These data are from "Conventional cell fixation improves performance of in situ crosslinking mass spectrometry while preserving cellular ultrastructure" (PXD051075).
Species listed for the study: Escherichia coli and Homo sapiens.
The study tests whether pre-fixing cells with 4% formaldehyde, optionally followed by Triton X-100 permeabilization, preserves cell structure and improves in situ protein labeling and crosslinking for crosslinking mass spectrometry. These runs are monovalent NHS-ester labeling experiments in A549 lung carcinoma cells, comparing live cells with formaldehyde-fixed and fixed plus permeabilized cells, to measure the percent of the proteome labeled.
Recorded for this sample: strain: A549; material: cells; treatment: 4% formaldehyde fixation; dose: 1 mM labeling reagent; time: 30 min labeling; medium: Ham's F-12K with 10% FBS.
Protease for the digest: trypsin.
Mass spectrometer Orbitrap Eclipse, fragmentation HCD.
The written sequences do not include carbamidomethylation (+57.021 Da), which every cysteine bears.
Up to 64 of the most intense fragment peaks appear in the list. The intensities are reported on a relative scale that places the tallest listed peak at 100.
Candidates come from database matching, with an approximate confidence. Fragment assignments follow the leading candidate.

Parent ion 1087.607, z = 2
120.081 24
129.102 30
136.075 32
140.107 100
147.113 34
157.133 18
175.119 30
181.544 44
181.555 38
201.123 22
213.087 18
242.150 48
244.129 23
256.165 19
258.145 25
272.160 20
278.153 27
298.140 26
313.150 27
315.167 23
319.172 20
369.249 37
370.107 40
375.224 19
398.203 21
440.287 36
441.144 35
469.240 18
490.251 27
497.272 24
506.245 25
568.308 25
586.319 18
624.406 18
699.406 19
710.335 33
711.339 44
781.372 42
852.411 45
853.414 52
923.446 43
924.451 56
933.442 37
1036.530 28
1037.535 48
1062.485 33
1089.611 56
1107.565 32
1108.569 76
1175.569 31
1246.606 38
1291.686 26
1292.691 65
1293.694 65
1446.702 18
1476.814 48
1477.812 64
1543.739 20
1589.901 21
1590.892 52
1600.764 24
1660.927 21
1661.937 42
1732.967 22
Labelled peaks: 129.102 is y1-H2O, 136.075 is imm. Y, 147.113 is y1, 244.129 is b3, 256.165 is int. LAA, 258.145 is y2-H2O, 272.160 is int. SLA, 313.150 is b4-H2O, 369.249 is int. ALK[Propionyl], 375.224 is y3, 440.287 is int. K[Propionyl]K[Propionyl]A, 490.251 is y4, 497.272 is b6-H2O, 568.308 is b7-H2O, 586.319 is b7, 699.406 is b8, 710.335 is y6, 781.372 is y7, 852.411 is y8, 923.446 is y9, 1036.530 is y10, 1107.565 is y11, 1291.686 is y12
Likeliest peptide: SGVSLAALK[Propionyl]K[Propionyl]ALAAAGYDVEK
ID confidence: 90%
Modifications: propionylation on K9 and propionylation on K10; Molecular formula: C98H164N24O31; Explained intensity: 30%; Bond coverage: 13 of 20; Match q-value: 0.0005